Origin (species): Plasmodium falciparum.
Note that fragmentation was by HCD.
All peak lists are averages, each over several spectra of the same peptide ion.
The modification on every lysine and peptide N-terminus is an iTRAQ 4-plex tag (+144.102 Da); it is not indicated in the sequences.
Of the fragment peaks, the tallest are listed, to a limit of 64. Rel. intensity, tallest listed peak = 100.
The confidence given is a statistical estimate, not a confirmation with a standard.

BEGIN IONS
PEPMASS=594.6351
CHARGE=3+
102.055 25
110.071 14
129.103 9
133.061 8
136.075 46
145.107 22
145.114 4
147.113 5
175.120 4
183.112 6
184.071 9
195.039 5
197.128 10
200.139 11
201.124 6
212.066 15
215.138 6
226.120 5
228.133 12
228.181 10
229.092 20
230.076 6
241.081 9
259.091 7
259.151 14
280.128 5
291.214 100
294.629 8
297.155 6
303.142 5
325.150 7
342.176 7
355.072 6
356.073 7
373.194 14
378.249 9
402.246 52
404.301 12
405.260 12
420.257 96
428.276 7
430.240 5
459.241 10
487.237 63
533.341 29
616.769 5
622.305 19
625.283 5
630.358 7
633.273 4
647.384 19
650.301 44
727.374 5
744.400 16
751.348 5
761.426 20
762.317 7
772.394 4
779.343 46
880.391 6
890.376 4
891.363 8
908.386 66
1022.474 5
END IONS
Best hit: NNNYEEINNIEK - 99%
Modifications: only the fixed ones | Explained intensity: 78% | Bonds covered: 11 of 11 | Residues whose order the peaks leave open: none
Peak identities: 102.06 -> imm(E) | 136.08 -> imm(Y) | 145.11 -> cleaved tag | 200.14 -> int IN-28 | 228.13 -> int IN | 229.09 -> int NN | 241.08 -> int EE-18 | 259.09 -> int EE | 259.15 -> b1 | 291.21 -> y1 | 342.18 -> int INN | 373.19 -> b2 | 402.25 -> y2-18 | 420.26 -> y2 | 459.24 -> a3 | 487.24 -> b3 | 533.34 -> y3 | 622.31 -> a4 | 630.36 -> y4-17 | 633.27 -> b4-17 | 647.38 -> y4 | 650.30 -> b4 | 744.40 -> y5-17 | 751.35 -> a5 | 761.43 -> y5 | 762.32 -> b5-17 | 779.34 -> b5 | 880.39 -> a6 | 890.38 -> b6-18 | 891.36 -> b6-17 | 908.39 -> b6